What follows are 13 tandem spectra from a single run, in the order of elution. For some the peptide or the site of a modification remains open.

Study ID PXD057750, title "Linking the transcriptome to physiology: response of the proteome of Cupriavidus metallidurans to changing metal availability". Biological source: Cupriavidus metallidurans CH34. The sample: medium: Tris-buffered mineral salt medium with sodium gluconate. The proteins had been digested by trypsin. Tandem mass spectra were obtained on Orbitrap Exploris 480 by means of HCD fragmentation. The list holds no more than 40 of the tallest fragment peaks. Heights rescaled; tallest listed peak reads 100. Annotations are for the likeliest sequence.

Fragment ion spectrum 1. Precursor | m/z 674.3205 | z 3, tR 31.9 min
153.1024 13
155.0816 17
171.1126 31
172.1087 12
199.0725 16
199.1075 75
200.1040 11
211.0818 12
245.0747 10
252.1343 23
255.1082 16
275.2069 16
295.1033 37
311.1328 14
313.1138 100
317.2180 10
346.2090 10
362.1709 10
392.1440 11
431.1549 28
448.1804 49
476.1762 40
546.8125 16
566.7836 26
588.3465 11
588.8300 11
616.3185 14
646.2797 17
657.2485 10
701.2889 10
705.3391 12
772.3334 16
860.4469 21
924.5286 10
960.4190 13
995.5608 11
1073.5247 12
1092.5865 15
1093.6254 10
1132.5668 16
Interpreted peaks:
* 346.2090 = y3
* 860.4469 = y8
* 1132.5668 = y11
* 566.7836 = y11++
* 616.3185 = y12++
* 200.1040 = b2
* 311.1328 = b3-NH3
* 701.2889 = b6-H2O
* 772.3334 = b7-H2O
* 172.1087 = a2
Possible identities: {"QAQDEFAVGSQN(+0.98)KAEAAQK": "favoured"}

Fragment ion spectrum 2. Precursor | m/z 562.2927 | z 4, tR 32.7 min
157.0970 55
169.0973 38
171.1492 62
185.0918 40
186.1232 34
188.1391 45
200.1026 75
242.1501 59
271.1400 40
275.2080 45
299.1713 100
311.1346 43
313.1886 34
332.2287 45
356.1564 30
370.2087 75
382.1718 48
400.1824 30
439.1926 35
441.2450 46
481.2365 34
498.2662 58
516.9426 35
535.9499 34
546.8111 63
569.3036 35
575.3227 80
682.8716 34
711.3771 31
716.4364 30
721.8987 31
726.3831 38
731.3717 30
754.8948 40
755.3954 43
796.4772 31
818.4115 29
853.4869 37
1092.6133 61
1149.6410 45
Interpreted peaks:
* 275.2080 = y2
* 1092.6133 = y10
* 546.8111 = y10++
* 682.8716 = y13++
* 726.3831 = y14++
* 516.9426 = y15+++
* 299.1713 = b2
* 370.2087 = b3
* 441.2450 = b4
* 498.2662 = b5
* 569.3036 = b6
* 481.2365 = b5-NH3
* 200.1026 = internal AAG
* 271.1400 = internal QAA
* 356.1564 = internal PSGN
Possible identities: {"(+57.02)-LQAAGAEPSGNTPAQHAAEIKK": "uncertain", "LQAAGAEPSGNTPAQHAAEIK(+57.02)K": "outside chance"}
Positional isomers that this scan does not fully resolve.

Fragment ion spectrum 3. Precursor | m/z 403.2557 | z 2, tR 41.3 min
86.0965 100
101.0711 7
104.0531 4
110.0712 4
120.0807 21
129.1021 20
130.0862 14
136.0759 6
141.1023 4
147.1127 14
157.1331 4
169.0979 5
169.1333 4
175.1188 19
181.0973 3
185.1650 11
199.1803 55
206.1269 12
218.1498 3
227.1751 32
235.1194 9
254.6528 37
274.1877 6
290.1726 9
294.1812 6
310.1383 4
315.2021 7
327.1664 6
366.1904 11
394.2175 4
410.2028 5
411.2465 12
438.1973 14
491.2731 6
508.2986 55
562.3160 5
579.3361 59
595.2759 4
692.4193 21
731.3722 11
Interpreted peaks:
* 175.1188 = y1
* 274.1877 = y2
* 411.2465 = y3
* 508.2986 = y4
* 254.6528 = y4++
* 579.3361 = y5
* 290.1726 = y5++
* 692.4193 = y6
* 227.1751 = b2
* 394.2175 = y3-NH3
* 491.2731 = y4-NH3
* 199.1803 = a2
* 141.1023 = internal AP-CO
* 169.0979 = internal AP
* 235.1194 = internal PH
* 86.0965 = imm L/I
* 110.0712 = imm H
Possible identities: {"LLAPHVR": "secure"}
Mass error: -0.2 ppm
Backbone bonds with an ion: 6 of 6
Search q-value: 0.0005
Organism: Cupriavidus metallidurans

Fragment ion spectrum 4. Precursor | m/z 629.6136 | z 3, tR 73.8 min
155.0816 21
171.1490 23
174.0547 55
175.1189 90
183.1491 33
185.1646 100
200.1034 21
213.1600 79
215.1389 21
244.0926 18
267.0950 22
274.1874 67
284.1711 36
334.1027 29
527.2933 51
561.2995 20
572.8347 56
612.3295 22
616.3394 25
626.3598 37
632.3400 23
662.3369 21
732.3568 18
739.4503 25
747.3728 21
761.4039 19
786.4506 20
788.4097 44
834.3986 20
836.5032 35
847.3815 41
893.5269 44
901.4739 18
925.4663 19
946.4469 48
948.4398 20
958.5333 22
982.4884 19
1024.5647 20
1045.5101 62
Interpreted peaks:
* 284.1711 = y2
* 527.2933 = y5
* 626.3598 = y6
* 739.4503 = y7
* 836.5032 = y8
* 893.5269 = y9
* 1024.5647 = y10
Possible identities: {"N(+0.98)GMEDDAEMGPLVTAAHK": "favoured"}

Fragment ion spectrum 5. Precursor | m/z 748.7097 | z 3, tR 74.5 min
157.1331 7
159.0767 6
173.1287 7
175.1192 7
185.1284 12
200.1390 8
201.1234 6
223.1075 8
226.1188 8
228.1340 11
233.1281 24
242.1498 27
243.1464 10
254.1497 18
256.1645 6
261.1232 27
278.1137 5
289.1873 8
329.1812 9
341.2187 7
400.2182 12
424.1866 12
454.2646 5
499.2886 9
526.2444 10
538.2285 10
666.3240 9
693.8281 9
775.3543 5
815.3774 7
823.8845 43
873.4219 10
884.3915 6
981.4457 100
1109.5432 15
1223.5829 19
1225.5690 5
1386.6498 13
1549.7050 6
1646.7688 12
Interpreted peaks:
* 175.1192 = y1
* 526.2444 = y4
* 884.3915 = y7
* 981.4457 = y8
* 1109.5432 = y9
* 1223.5829 = y10
* 1386.6498 = y11
* 693.8281 = y11++
* 1549.7050 = y12
* 775.3543 = y12++
* 1646.7688 = y13
* 823.8845 = y13++
* 873.4219 = y14++
* 159.0767 = b2
* 400.2182 = b4
* 499.2886 = b5
* 815.3774 = y13-NH3++
* 254.1497 = b3-H2O
* 173.1287 = internal SL-CO
* 200.1390 = internal QV-CO
* 201.1234 = internal SL
* 228.1340 = internal QV
* 233.1281 = internal PY-CO
* 242.1498 = internal LQ
* 243.1464 = internal NK
* 261.1232 = internal PY
* 278.1137 = internal YN
* 329.1812 = internal SLQ
* 341.2187 = internal LQV
* 424.1866 = internal PYY
* 538.2285 = internal PYYN
* 666.3240 = internal PYYNK
Possible identities: {"ASLQVVPYYNKPTQEGMYR": "secure"}
Mass error: +1.2 ppm
Backbone bonds with an ion: 12 of 18
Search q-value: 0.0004
Organism: Cupriavidus metallidurans

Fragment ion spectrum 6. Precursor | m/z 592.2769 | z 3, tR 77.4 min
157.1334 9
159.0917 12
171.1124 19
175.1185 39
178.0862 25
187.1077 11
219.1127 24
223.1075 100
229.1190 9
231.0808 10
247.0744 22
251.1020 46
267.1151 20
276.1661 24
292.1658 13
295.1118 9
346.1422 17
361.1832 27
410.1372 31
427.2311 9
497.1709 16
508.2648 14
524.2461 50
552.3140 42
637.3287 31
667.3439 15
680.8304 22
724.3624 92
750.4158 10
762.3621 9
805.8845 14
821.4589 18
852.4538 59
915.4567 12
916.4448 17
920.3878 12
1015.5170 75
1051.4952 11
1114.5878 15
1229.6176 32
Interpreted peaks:
* 175.1185 = y1
* 276.1661 = y2
* 552.3140 = y4
* 667.3439 = y5
* 724.3624 = y6
* 852.4538 = y7
* 1015.5170 = y8
* 508.2648 = y8++
* 1114.5878 = y9
* 1229.6176 = y10
* 680.8304 = y11++
* 762.3621 = y12++
* 805.8845 = y13++
* 251.1020 = b2
* 223.1075 = a2
* 247.0744 = internal MD
* 267.1151 = internal YM-CO
* 292.1658 = internal YK
* 295.1118 = internal YM
* 346.1422 = internal MDV
* 410.1372 = internal YMD
* 497.1709 = internal SYMD
Possible identities: {"YSYMDVYKGDYITR via the M+1 peak": "secure"}
Backbone bonds with an ion: 12 of 13
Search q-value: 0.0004
Organism: Cupriavidus metallidurans

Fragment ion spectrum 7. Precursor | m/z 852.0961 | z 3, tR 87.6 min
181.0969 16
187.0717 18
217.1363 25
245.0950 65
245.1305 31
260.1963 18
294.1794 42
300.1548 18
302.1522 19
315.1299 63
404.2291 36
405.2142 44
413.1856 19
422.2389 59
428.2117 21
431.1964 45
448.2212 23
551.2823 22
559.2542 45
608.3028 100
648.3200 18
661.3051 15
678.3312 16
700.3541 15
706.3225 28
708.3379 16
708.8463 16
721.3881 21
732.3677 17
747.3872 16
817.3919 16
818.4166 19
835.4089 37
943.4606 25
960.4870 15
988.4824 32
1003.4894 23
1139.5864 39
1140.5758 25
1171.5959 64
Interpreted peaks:
* 260.1963 = y2
* 648.3200 = y6
* 747.3872 = y7
* 818.4166 = y8
* 1003.4894 = y10
* 1171.5959 = y12
* 708.3379 = y14++
* 700.3541 = b8
* 943.4606 = b10
* 1139.5864 = b12
* 988.4824 = b21-H2O++
* 294.1794 = internal PVP
* 300.1548 = internal ADL
* 413.1856 = internal PM(+15.99)PA
Possible identities: {"VKN(+0.98)GGSGVWGPVPM(+15.99)PANAAVSDADLK": "favoured"}

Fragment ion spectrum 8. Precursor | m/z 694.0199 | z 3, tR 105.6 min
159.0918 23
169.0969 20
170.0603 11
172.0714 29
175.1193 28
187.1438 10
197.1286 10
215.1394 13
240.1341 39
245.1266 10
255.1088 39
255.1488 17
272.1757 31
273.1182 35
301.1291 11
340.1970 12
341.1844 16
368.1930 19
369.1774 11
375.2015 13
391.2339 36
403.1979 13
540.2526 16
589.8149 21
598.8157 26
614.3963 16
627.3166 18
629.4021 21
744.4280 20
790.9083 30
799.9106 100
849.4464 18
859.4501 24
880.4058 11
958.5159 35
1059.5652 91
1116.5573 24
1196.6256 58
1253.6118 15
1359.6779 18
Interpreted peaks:
* 175.1193 = y1
* 614.3963 = y6
* 1116.5573 = y11
* 1253.6118 = y12
* 627.3166 = y12++
* 272.1757 = a2
* 159.0918 = imm W
Possible identities: {"WIEDGLIHGDNTDGIGLVR": "uncertain"}

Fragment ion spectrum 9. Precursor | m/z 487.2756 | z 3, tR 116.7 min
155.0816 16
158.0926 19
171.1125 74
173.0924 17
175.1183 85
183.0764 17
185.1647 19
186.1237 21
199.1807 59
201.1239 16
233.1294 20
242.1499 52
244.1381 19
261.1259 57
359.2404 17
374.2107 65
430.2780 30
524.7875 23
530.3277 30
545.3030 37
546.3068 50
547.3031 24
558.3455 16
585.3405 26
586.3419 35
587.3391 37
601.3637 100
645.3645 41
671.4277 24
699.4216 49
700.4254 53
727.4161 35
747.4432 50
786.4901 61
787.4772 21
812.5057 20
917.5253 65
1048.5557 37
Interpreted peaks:
* 175.1183 = y1
* 530.3277 = y4
* 601.3637 = y5
* 786.4901 = y6
* 917.5253 = y7
* 1048.5557 = y8
* 524.7875 = y8++
* 645.3645 = y11++
* 171.1125 = b2
* 242.1499 = b3
* 158.0926 = y1-NH3
Possible identities: {"GIAGLMMK(+57.02)ALIER": "favoured"}

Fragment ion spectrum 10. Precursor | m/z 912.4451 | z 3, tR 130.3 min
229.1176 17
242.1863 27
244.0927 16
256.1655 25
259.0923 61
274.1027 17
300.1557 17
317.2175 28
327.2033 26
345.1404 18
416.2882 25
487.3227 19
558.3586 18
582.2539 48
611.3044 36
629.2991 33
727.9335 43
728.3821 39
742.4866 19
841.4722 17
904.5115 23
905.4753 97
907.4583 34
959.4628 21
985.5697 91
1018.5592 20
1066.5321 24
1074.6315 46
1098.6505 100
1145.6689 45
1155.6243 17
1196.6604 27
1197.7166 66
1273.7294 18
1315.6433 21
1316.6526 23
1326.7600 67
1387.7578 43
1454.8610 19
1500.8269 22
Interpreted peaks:
* 582.2539 = y5
* 905.4753 = y8
* 1018.5592 = y9
* 1155.6243 = y10
* 1315.6433 = y11
* 1316.6526 = y11 iso1
Possible identities: {"IAGDTFTLADC(+57.02)AAIC(+57.02)HLPLISSC(+57.02)TK": "uncertain"}

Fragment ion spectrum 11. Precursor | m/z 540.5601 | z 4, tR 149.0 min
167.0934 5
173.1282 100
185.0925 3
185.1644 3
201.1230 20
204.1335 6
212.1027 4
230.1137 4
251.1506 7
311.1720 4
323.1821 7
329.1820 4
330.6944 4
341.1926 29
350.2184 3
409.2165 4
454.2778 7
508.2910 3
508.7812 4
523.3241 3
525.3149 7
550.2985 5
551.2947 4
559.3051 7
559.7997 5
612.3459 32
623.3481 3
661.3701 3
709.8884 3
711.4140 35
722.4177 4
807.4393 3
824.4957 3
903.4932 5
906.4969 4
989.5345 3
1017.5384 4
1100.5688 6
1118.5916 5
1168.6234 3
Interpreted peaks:
* 204.1335 = y1
* 341.1926 = y2
* 454.2778 = y3
* 525.3149 = y4
* 612.3459 = y5
* 711.4140 = y6
* 824.4957 = y7
* 1168.6234 = y10
* 709.8884 = y12++
* 201.1230 = b2
* 329.1820 = b3
* 323.1821 = y2-H2O
* 508.2910 = y4-NH3
* 311.1720 = b3-H2O
* 173.1282 = a2
* 212.1027 = internal QT-H2O
* 230.1137 = internal QT
* 251.1506 = internal HL
* 350.2184 = internal LVH
* 409.2165 = internal SAIH
Possible identities: {"TVQTVLVHLENTIVSAIHK(+57.02)": "uncertain", "TVQTVLVHLENTIVSAIH(+57.02)K": "outside chance"}
Positional isomers that this scan does not fully resolve.

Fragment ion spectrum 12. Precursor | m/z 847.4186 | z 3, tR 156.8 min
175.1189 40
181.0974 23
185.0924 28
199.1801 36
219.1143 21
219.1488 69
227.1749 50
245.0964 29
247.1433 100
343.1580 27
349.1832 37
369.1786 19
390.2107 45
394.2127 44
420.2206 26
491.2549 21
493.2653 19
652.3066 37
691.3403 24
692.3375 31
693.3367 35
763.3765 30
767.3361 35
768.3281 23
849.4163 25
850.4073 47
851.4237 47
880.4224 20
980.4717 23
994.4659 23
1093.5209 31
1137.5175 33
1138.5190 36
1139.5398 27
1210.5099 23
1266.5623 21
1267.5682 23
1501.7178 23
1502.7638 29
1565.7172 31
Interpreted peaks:
* 175.1189 = y1
* 390.2107 = y4
* 652.3066 = y6
* 767.3361 = y7
* 880.4224 = y8
* 994.4659 = y9
* 1093.5209 = y10
* 1565.7172 = y14
* 247.1433 = b2
* 394.2127 = b3
* 219.1488 = a2
* 369.1786 = internal PSPS
Possible identities: {"VFFVPSPSIPM(+15.99)LDVNIDFDAGSR via the M+1 peak": "probable"}
Backbone bonds with an ion: 10 of 22
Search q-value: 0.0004
Organism: Cupriavidus metallidurans

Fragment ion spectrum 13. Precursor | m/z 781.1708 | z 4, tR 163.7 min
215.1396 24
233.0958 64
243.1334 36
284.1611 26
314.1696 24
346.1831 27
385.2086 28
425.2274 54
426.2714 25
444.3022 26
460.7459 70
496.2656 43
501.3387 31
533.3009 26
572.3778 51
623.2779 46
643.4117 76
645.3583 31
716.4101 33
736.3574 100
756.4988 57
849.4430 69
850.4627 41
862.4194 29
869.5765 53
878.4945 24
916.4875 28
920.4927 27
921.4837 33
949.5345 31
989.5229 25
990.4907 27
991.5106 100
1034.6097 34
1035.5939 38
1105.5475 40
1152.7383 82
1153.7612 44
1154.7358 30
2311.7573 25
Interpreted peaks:
* 501.3387 = y5
* 572.3778 = y6
* 643.4117 = y7
* 756.4988 = y8
* 869.5765 = y9
* 1152.7383 = y12
* 623.2779 = b6
* 736.3574 = b7
* 849.4430 = b8
* 425.2274 = b8++
* 920.4927 = b9
* 460.7459 = b9++
* 991.5106 = b10
* 496.2656 = b10++
* 215.1396 = internal IT
* 284.1611 = internal PSV
* 385.2086 = internal GDVL
Possible identities: {"VHN(+0.98)GDVLIAAITSC(+57.02)TNTSNPSVLLAAGLLAK": "favoured"}